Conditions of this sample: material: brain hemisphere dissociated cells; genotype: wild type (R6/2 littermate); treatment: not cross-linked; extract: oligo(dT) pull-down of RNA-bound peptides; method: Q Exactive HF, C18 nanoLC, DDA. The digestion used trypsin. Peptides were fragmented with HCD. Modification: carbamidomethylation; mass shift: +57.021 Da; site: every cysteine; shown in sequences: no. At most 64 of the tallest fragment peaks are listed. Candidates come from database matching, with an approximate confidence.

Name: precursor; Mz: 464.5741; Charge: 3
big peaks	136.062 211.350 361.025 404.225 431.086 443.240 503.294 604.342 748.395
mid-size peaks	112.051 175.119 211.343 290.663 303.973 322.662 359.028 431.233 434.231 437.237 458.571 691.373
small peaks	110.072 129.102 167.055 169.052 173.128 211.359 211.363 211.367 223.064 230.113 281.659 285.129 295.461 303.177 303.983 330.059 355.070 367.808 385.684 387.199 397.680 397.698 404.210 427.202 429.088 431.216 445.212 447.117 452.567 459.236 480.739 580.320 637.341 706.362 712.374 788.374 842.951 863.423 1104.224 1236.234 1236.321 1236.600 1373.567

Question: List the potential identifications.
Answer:
  M(+15.99)RKPDGSTVTQR (0.99)

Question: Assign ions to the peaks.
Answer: 175.119 [y1], 303.177 [y2], 322.662 [b5 2+], 385.684 [b7-H2O 2+], 387.199 [y3-NH3], 404.225 [y3], 443.240 [p-CH4SO 3+], 445.212 [b8 2+], 458.571 [p-H2O 3+], 480.739 [y9 2+], 503.294 [y4], 580.320 [b5-CH4SO], 604.342 [y5], 637.341 [b6-CH4SO], 691.373 [y6], 748.395 [y7], 788.374 [b7], 863.423 [y8]